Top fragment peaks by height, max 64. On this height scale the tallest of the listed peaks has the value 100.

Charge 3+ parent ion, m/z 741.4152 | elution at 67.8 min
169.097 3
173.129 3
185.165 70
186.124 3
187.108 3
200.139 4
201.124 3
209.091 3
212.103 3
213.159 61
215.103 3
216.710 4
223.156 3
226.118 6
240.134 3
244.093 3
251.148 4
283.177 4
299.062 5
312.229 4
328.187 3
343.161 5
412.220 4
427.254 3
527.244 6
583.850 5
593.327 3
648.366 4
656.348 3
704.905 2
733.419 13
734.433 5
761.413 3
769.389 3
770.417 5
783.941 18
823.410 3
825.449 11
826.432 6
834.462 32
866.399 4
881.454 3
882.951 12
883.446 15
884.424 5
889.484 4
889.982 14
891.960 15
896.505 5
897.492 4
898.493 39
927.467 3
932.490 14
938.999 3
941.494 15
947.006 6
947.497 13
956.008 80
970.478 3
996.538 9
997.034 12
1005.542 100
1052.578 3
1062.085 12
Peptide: VLVDQTTGLSRGVAFIRFDK
Probability correct: 99%
Mods: none
Precursor mass error: +0.8 ppm
Share of listed intensity explained: 75%
Bond coverage: 12 of 19
Protein: ELAV-like protein 1 (Elavl1, P70372)
Residues: 137-156
Organism: Mus musculus
Measured neutral mass: 2221.224 Da
What each peak is: {"y6": 825.449, "y7": 896.505, "y9": 1052.578, "y11++": 648.366, "y12++": 704.905, "y13++": 733.419, "y14++": 783.941, "y15++": 834.462, "y16++": 898.493, "y17++": 956.008, "y18++": 1005.542, "y19++": 1062.085, "b2": 213.159, "b3": 312.229, "b4": 427.254, "y16-H2O++": 889.484, "y16-NH3++": 889.982, "y17-H2O++": 947.006, "y17-NH3++": 947.497, "y18-NH3++": 997.034, "b10-H2O": 996.538, "a2": 185.165, "int LS-CO": 173.129, "int VD-CO": 187.108, "int LS": 201.124, "int VD": 215.103, "int DQ": 244.093, "int LVD": 328.187, "int VDQ": 343.161}

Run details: The biological source of the sample is Mus musculus. Sample details: strain: NRAS-mutated mouse melanoma cells; material: cultured melanoma cells; medium: HAM F-12 with 10% fetal bovine serum; extract: anti-ARAF immunoprecipitation, on-bead tryptic digest. Protein cleavage by trypsin. Recorded with HCD fragmentation (instrument: Q Exactive HF-X).